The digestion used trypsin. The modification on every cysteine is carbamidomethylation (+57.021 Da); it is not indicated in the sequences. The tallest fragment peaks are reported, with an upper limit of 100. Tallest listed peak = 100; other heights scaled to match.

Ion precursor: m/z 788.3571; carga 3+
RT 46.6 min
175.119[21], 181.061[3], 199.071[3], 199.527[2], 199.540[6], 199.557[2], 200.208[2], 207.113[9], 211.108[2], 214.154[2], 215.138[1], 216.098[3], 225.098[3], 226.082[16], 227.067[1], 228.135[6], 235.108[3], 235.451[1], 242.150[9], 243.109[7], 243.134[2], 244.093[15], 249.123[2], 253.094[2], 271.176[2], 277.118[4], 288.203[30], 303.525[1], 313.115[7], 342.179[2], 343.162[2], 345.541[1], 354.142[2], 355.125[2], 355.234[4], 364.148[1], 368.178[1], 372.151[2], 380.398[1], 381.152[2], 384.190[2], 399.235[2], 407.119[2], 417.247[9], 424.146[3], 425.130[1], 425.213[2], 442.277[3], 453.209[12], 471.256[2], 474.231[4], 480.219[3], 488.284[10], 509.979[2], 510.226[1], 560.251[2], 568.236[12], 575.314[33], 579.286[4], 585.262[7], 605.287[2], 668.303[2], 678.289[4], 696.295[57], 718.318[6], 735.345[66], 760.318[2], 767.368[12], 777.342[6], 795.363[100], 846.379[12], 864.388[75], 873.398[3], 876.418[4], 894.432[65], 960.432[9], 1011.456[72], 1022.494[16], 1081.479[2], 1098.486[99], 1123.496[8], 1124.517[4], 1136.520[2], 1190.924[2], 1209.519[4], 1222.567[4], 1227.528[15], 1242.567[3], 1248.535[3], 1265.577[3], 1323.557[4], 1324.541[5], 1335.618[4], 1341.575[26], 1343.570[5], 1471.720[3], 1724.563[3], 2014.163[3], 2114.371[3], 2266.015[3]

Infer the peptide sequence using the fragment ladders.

The neutral mass is 2362.049 Da for the 3+ precursor at m/z 788.3571.

The y series goes from the C-terminus, and its starting value is water plus a proton (19.018):
y1 175.119: +156.101 = R
y2 288.203: +113.084 = L/I
y3 417.247: +129.044 = E
y4 488.284: +71.037 = A
y5 575.314: +87.030 = S
y6 735.345: +160.031 = C(+57.02)
y7 864.388: +129.043 = E
y8 1011.456: +147.068 = F
y9 1098.486: +87.030 = S
y10 1227.528: +129.042 = E
y11 1341.575: +114.047 = N
From: last y ion; to: whole peptide (MH+); difference: 1021.48 = a gap (residues unknown)

b series, read from the N-terminus, starting from a proton (1.007):
b(n) 453.209: +452.202 = a gap (residues unknown)
b(n) 568.236: +115.027 = D
b(n) 696.295: +128.059 = Q
b(n) 795.363: +99.068 = V
b(n) 894.432: +99.069 = V
b(n) 1022.494: +128.062 = Q
b(n) 1265.577: +243.083 = tentatively D + Q, or E + N, or G + W, order unknown

These steps get as far as (452.202 Da)DQVVQNESFECSAELR, leaving the gaps open. L = Leu or Ile.

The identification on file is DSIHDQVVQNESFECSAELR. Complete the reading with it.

452.202: DSIH, 452.202 by calculation
Calculated mass 2362.050 Da; observed 2362.049 Da.

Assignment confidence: very strong, 99%
Marked peaks:
  175.119 y1
  207.113 int. SF-CO
  215.138 int. EL-CO
  216.098 int. DQ-CO
  225.098 int. HD-CO
  228.135 int. QV
  235.108 int. SF
  243.109 int. QN
  243.134 int. EL
  244.093 int. DQ
  249.123 int. FE-CO
  253.094 int. HD
  271.176 y2-NH3
  277.118 int. FE
  288.203 y2
  342.179 int. VQN
  343.162 int. DQV
  354.142 int. QNE-H2O
  364.148 int. ESF
  368.178 y6++
  372.151 int. QNE
  381.152 int. HDQ
  399.235 y3-H2O
  417.247 y3
  425.213 a4
  453.209 b4
  471.256 y4-NH3
  480.219 int. HDQV
  488.284 y4
  560.251 b10-NH3++
  568.236 b5
  575.314 y5
  668.303 a6
  678.289 b6-H2O
  696.295 b6
  718.318 y6-NH3
  735.345 y6
  767.368 a7
  795.363 b7
  846.379 y7-H2O
  864.388 y7
  876.418 b8-H2O
  894.432 b8
  1011.456 y8
  1022.494 b9
  1098.486 y9
  1124.517 y19++
  1209.519 y10-H2O
  1227.528 y10
  1265.577 b11
  1323.557 y11-H2O
  1324.541 y11-NH3
  1341.575 y11